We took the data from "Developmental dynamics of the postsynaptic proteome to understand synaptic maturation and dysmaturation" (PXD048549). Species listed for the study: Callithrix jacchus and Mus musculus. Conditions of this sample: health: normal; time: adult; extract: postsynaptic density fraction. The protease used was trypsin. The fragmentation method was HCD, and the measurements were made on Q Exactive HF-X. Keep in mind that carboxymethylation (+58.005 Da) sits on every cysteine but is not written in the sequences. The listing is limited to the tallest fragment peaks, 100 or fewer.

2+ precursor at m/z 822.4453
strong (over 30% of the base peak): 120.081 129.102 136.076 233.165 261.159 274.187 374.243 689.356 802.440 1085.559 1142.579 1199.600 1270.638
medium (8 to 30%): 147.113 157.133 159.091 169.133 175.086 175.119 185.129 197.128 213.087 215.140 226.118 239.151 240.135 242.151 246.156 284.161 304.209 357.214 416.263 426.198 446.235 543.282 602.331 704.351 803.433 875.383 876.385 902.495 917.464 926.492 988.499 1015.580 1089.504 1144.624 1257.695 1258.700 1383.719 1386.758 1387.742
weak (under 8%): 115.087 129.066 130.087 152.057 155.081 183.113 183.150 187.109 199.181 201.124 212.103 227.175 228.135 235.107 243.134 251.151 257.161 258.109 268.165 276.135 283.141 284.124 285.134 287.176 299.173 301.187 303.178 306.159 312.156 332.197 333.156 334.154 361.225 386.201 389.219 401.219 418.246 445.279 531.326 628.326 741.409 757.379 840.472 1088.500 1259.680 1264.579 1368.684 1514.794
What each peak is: 175.119 [y1 +R], 303.178 [y2 +Q], 416.263 [y3 +L], 689.356 [y6 +SGE], 802.440 [y7 +L], 917.464 [y8 +D], 988.499 [y9 +A], 1085.559 [y10 +P], 543.282 [y10++], 1142.579 [y11 +G], 1199.600 [y12 +G], 1270.638 [y13 +A], 1383.719 [y14 +L], 261.159 [b2 +FI], 374.243 [b3 +L], 445.279 [b4 +A], 233.165 [a2], 129.066 [int AG], 155.081 [int GP], 157.133 [int LA-CO], 183.113 [int LS-H2O], 185.129 [int LA], 199.181 [int IL-CO], 201.124 [int LS], 212.103 [int GGP], 215.140 [int EL-CO], 226.118 [int GPA], 227.175 [int IL], 242.151 [int LQ], 243.134 [int EL], 283.141 [int AGGP], 284.124 [int PAD], 299.173 [int LAGG], 120.081 [immonium F]
What it could be:
  FILAGGPADLSGELQR [99%]
Elemental formula: C73H118N20O23
Calculated mass: 1642.8679 Da
Share of listed intensity explained: 57%
Neutral mass: 1642.876 Da